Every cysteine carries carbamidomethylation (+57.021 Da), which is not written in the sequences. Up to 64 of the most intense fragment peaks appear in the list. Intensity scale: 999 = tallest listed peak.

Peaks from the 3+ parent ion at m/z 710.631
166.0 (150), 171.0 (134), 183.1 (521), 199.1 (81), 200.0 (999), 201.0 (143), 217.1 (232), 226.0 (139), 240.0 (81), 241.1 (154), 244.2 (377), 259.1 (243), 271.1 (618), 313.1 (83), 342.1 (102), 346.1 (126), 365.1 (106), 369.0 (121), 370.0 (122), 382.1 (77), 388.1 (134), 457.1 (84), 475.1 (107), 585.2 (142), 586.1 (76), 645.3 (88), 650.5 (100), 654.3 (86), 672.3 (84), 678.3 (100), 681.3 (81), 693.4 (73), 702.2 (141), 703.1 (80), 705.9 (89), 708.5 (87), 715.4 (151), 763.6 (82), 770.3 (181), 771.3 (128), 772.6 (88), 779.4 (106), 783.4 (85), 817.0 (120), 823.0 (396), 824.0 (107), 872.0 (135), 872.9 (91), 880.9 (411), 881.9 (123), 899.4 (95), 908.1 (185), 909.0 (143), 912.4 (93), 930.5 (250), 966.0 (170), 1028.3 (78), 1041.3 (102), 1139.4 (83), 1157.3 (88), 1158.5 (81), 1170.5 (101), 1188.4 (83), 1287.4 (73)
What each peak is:
244.2 y2+ +PK
585.2 y5+ +SSS[Phospho]
770.3 y7+ +GK
899.4 y8+ +E
1028.3 y9+ +E
1157.3 y10+ +E
708.5 y12++ +EE
880.9 y15++ +SEE
966.0 y17++ +AV
200.0 b2+ +AQ
271.1 b3+ +A
457.1 b5+ +VS
715.4 b7+ +EE
817.0 b15++
313.1 y3-H3PO4+
672.3 y7-H3PO4+
872.0 y15-H2O++
183.1 b2-NH3+
930.5 y16++ or y9-H3PO4+
678.3 precursor-H3PO4+++
1158.5 y10+ isotope
Likeliest peptide: AQAVSEEEEEEEGKSSS[Phospho]PK
Probability: 0.85
Could also be: AQAVSEEEEEEEGKS[Phospho]SSPK - 0.05; AQAVSEEEEEEEGKSS[Phospho]SPK - 0.05
Positional isomers that this scan does not fully resolve.
Elemental formula: C82H133N22O42P | Calculated mass: 2128.8685 Da | Share of listed intensity explained: 49% | Bonds covered: 12 of 18 | Source protein: ATP-dependent RNA helicase DDX24 (DDX24, Q9GZR7)

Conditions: Sample source (organism): Homo sapiens. Which instrument? Orbitrap Fusion. MS2 resolution: low (0.5 m/z tolerance).